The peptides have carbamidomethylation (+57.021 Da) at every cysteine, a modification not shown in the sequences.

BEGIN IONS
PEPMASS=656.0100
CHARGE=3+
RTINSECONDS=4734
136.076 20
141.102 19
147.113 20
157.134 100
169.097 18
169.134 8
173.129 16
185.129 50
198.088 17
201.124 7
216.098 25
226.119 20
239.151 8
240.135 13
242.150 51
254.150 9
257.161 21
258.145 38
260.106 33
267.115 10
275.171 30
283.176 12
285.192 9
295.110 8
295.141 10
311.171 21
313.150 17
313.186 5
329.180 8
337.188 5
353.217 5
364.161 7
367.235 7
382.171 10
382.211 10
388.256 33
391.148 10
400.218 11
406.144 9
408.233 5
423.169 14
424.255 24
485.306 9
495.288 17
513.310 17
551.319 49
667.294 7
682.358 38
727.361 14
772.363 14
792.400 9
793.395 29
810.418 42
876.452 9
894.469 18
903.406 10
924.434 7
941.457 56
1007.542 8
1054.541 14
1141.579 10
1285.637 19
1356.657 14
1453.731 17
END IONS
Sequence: ALGASLPAGSSLMQMYLQK [almost certain]
Modifications: none; Explained intensity: 83%; Backbone bonds with an ion: 16 of 18; Protein match: Vitellogenin domain-containing protein (DPMN_192633, A0A9D4BFA6); Protein positions: 834-852; Protein's organism: Dreissena polymorpha; Measured neutral mass: 1965.008 Da
Matched peaks: {"157.134": "a2", "941.457": "y7", "242.150": "b3", "185.129": "b2", "551.319": "y4", "810.418": "y6", "682.358": "y5", "258.145": "y2-17", "260.106": "internal MQ", "388.256": "y3", "275.171": "y2", "793.395": "y6-17", "216.098": "internal GAS", "257.161": "y2-18", "136.076": "Y immonium", "226.119": "internal PAG", "147.113": "y1", "141.102": "internal PA-28", "1285.637": "y11", "169.097": "internal PA", "894.469": "b11-18", "495.288": "b6-18", "1453.731": "y13", "313.150": "internal PAGS", "513.310": "b6", "198.088": "internal GAS-18", "173.129": "internal SL-28", "423.169": "internal QMY", "1356.657": "y12", "1054.541": "y8", "727.361": "y13^2", "400.218": "b5", "1141.579": "y9", "391.148": "internal MQM", "267.115": "internal MY-28", "382.211": "b5-18", "485.306": "a6", "285.192": "a4", "295.110": "internal MY", "329.180": "internal LGAS", "1007.542": "b12-18", "201.124": "internal SL", "924.434": "y7-17", "313.186": "b4"}

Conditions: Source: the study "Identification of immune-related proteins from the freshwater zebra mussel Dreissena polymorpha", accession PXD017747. Species of origin: Dreissena polymorpha. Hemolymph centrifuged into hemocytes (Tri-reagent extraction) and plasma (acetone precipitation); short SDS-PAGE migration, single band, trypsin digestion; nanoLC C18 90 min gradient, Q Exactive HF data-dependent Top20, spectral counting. The enzyme used for digestion was trypsin. The mass spectrometer was Q Exactive HF.